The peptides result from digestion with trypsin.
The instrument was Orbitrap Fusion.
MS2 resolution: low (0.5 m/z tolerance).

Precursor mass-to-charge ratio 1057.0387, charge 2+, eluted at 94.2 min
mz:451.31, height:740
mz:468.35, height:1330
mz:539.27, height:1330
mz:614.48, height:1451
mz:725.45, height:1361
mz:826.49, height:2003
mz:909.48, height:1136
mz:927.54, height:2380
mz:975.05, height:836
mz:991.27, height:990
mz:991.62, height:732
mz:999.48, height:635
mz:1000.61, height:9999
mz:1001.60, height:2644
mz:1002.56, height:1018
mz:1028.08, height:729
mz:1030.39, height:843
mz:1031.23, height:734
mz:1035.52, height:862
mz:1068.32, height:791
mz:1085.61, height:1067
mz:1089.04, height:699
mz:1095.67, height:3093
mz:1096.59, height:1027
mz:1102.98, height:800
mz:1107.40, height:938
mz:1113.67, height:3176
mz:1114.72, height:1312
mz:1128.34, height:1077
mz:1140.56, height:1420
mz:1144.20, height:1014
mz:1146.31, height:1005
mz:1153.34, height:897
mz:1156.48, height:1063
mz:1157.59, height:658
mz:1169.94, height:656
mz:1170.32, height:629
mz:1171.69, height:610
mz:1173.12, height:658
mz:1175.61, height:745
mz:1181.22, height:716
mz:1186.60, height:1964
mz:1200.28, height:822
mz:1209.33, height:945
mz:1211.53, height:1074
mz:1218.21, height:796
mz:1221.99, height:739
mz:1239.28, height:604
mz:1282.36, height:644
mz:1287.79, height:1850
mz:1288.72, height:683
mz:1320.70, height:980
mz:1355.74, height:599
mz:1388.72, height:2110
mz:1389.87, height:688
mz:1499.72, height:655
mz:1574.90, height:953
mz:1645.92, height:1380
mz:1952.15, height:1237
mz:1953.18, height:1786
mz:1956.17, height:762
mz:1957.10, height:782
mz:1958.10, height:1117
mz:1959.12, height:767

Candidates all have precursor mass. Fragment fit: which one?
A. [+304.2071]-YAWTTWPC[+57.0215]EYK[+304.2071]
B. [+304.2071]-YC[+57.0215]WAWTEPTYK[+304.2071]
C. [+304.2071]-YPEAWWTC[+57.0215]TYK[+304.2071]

The answer is [+304.2071]-YAWTTWPC[+57.0215]EYK[+304.2071], option A.

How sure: 99%
Labelled peaks:
451.31 → y1
468.35 → b1
539.27 → b2
614.48 → y2
725.45 → b3
826.49 → b4
909.48 → b5-H2O
927.54 → b5
1000.61 → y5
1001.60 → y5 M+1
1085.61 → a6
1095.67 → b6-H2O
1096.59 → b6-H2O M+1
1113.67 → b6
1114.72 → b6 M+1
1186.60 → y6
1287.79 → y7
1288.72 → y7 M+1
1388.72 → y8
1389.87 → y8 M+1
1499.72 → b9
1574.90 → y9
1645.92 → y10